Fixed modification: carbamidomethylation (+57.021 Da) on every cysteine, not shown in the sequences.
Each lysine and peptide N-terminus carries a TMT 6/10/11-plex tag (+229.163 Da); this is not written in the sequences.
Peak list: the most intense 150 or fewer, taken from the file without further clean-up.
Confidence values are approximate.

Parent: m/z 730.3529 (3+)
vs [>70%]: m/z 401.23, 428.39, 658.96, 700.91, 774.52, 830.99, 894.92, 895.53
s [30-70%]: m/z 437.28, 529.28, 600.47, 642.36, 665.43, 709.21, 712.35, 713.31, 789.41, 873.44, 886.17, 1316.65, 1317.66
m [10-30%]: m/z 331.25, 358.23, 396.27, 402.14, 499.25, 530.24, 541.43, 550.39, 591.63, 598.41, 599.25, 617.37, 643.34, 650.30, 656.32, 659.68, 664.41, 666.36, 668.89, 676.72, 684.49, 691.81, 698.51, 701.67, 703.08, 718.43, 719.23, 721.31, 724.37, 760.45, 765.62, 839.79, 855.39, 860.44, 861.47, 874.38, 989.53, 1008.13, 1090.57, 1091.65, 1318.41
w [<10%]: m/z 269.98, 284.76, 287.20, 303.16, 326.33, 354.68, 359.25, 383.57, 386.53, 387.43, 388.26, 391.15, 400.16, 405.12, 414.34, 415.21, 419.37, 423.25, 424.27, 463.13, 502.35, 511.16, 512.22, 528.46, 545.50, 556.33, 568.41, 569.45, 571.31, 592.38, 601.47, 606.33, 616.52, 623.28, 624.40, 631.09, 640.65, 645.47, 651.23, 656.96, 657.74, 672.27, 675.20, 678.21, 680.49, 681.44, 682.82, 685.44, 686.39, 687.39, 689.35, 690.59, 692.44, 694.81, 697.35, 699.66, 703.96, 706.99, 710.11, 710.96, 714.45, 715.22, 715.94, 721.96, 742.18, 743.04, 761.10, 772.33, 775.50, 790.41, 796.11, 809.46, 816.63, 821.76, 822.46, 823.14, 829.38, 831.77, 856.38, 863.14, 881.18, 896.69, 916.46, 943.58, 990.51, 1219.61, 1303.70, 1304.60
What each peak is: 287.20: b(1); 358.23: b(5)²⁺; 396.27: a(2); 401.23: y(3); 402.14: y(3) iso1; 437.28: b(7)²⁺; 529.28: y(4); 530.24: y(4) iso1; 541.43: b(9)-H2O²⁺; 550.39: b(9)²⁺ or b(4)-H2O; 642.36: y(5); 643.34: y(5) iso1; 656.32: b(11)-H2O²⁺; 658.96: y(11)²⁺; 665.43: b(11)²⁺; 691.81: b(12)-H2O²⁺; 697.35: b(5)-H2O; 700.91: b(12)²⁺; 709.21: y(12)²⁺; 724.37: precursor-H2O³⁺; 772.33: b(6); 774.52: b(13)²⁺; 789.41: y(6); 790.41: y(6) iso1; 830.99: b(14)²⁺; 839.79: y(15)²⁺; 855.39: b(7)-H2O; 856.38: b(7)-H2O iso1; 860.44: y(7); 861.47: y(7) iso1; 873.44: b(7); 874.38: b(7) iso1; 894.92: b(15)²⁺; 989.53: y(8); 990.51: y(8) iso1; 1008.13: b(17)²⁺; 1090.57: y(9); 1091.65: y(9) iso1; 1219.61: y(10); 1316.65: y(11); 1317.66: y(11) iso1
First choice: GHSGM(ox)GTPETEAFLQPER (secure)
Modified residues: oxidation on M5
Precursor error: -2.4 ppm
Cleavages seen: 14 of 17
From protein: ATP-binding cassette sub-family C member 6 (Abcc6, O88269)
Protein positions: 274-291
Species: Rattus norvegicus
Observed mass: 2188.037 Da
Order not fixed by the main ion series: H2-S3, G4-M5, P16-E17

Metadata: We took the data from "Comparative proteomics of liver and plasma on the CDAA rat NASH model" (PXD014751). The sample material stems from Rattus norvegicus. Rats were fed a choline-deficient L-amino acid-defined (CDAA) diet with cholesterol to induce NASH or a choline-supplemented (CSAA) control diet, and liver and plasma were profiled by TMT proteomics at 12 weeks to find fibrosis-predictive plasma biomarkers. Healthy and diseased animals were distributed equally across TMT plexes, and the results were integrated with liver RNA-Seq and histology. Recorded for this sample: strain: Han Wistar (RjHan:WI); time: 12 weeks on diet; diet: CDAA and CSAA animals mixed in one TMT plex. Proteins were cut into peptides with trypsin. The instrument in this experiment was Orbitrap Fusion Lumos; ions were fragmented by CID. Fragment masses are of low resolution, good to about 0.5 m/z.